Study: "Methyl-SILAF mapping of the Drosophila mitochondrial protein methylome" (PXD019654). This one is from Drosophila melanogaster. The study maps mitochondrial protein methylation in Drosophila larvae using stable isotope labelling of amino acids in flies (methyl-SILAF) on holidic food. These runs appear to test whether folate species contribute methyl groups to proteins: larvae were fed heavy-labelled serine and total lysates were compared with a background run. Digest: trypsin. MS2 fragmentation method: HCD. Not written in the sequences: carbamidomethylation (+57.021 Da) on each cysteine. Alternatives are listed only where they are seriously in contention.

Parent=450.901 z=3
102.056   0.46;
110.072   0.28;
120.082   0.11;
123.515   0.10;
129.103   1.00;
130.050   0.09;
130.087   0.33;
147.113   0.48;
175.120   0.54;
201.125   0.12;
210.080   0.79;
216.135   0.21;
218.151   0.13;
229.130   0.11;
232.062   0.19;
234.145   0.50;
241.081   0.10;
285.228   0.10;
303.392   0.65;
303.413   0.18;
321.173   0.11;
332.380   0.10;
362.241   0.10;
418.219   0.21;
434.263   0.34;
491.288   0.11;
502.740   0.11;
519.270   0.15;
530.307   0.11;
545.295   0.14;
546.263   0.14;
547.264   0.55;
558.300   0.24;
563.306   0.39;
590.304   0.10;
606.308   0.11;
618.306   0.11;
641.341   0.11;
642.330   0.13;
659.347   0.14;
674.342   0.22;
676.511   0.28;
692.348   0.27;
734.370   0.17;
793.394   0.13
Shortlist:
1) KRGSETEESLSK | very high
Elemental formula: C54H95N17O23
Theoretical neutral mass: 1349.6787 Da
Intensity explained: 48%
Backbone bonds with an ion: 7 of 11
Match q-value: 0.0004
From protein: Guanylate kinase (oya, Q9VTB3)
Position in protein: 167-178
Observed mass: 1349.681 Da
What each peak is: Imm-E at 102.056, y1-H2O at 129.103, y1-NH3 at 130.087, y1 at 147.113, y2-H2O at 216.135, y2 at 234.145, b6-H2O 2+ at 321.173, y4 at 434.263, b9 2+ at 502.740, a5 at 530.307, y5-H2O at 545.295, b5 at 558.300, y5 at 563.306, b6-H2O at 641.341, b6 at 659.347, y6-H2O at 674.342, y6 at 692.348, y7 at 793.394